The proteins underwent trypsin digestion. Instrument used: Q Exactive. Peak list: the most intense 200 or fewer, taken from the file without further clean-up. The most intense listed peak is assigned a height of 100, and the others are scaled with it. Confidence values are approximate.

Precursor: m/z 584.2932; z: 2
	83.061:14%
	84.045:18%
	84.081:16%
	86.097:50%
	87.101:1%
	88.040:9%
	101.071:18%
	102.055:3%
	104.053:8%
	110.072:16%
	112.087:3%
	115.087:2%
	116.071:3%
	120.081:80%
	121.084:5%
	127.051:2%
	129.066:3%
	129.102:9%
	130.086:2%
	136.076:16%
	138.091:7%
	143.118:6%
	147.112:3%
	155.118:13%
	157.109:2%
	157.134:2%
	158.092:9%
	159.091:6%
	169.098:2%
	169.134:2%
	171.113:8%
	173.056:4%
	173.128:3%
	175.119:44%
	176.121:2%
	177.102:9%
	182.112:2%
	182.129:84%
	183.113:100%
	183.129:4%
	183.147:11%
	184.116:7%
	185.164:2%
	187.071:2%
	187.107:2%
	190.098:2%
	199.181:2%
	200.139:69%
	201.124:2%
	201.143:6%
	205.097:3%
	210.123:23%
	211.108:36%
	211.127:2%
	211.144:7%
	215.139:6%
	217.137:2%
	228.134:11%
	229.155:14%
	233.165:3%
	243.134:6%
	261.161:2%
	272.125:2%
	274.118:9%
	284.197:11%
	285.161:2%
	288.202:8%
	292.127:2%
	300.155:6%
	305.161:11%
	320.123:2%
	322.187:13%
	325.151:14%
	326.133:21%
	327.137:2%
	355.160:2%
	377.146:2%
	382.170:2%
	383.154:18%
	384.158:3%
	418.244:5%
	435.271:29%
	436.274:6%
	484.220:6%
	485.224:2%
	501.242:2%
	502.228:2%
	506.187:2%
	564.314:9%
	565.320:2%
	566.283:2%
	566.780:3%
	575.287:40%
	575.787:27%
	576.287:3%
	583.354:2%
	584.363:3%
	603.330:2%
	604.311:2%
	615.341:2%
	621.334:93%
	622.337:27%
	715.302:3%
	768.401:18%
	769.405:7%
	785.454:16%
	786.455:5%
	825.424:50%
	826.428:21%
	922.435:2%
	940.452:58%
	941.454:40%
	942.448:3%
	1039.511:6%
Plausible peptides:
1. QVDGFGELFR (prob. 0.99)
Modifications: none | Theoretical neutral mass: 1166.5720 Da | Precursor error: -0.2 ppm | Explained intensity: 68% | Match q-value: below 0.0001 | Neutral mass: 1166.572 Da | Order not fixed by the main ion series: none
Ions assigned: 84.045: E-H2O immonium | 86.097: L/I immonium | 87.101: L/I immonium isotope | 88.040: D immonium | 101.071: a(1) | 102.055: E immonium | 112.087: R-NH3 immonium | 120.081: F immonium | 121.084: F immonium isotope | 157.109: y(1)-H2O | 158.092: y(1)-NH3 | 173.056: int DG | 175.119: y(1) | 176.121: y(1) isotope | 177.102: int GF-CO | 187.071: int GE | 200.139: a(2) | 201.143: a(2) isotope | 205.097: int GF | 210.123: b(2)-H2O | 211.108: b(2)-NH3 | 211.127: b(2)-H2O isotope | 215.139: int EL-CO | 228.134: b(2) | 233.165: int LF-CO | 243.134: int EL | 261.161: int LF | 272.125: int VDG | 300.155: int GEL | 305.161: y(2)-NH3 | 320.123: int DGF | 322.187: y(2) | 325.151: b(3)-H2O | 326.133: b(3)-NH3 | 327.137: b(3)-NH3 isotope | 377.146: int DGFG | 382.170: b(4)-H2O | 383.154: b(4)-NH3 | 384.158: b(4)-NH3 isotope | 418.244: y(3)-NH3 | 435.271: y(3) | 436.274: y(3) isotope | 564.314: y(4) | 565.320: y(4) isotope | 575.287: precursor-H2O^2 | 575.787: precursor-H2O^2 isotope | 576.287: precursor-H2O^2 2nd isotope | 603.330: y(5)-H2O | 604.311: y(5)-NH3 | 621.334: y(5) | 622.337: y(5) isotope | 715.302: b(7)-H2O | 768.401: y(6) | 769.405: y(6) isotope | 825.424: y(7) | 826.428: y(7) isotope | 922.435: y(8)-H2O | 940.452: y(8) | 941.454: y(8) isotope | 1039.511: y(9)